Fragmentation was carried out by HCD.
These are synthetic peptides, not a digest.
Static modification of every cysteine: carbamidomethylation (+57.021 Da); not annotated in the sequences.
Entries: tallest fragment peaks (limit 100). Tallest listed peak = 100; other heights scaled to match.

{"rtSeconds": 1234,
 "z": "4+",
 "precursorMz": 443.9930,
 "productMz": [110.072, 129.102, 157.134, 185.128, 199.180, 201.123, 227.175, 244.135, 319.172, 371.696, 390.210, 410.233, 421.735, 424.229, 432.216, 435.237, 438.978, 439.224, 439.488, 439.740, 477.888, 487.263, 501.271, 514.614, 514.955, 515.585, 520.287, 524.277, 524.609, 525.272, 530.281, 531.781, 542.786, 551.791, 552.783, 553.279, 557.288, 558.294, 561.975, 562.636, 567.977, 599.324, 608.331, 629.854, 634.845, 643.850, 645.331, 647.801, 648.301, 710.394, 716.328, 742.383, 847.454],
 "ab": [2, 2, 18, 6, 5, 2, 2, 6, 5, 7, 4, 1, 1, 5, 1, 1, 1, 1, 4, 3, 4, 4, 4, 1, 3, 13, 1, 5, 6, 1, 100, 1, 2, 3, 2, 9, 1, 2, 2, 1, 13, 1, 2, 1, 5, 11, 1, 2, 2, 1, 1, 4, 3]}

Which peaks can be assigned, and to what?
110.072 Imm-H, 157.134 a2, 185.128 b2, 201.123 internal LS, 244.135 y5^2, 319.172 y3, 371.696 y8^2, 390.210 y4, 439.488 precursor-18^4, 439.740 precursor-17^4, 487.263 y5, 501.271 y14^3, 514.614 b15^3, 530.281 y15^3, 552.783 y11^2, 558.294 y6, 567.977 y16^3, 599.324 b11-18^2, 608.331 b11^2, 634.845 b12-18^2, 643.850 b12^2, 645.331 y7, 742.383 y8

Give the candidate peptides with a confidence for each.
- ALSLRQPQHPSAPASGR | very strong

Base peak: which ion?
Identity of m/z 530.281: y15^3 - the last 15 residues (SLRQPQHPSAPASGR), charge 3+.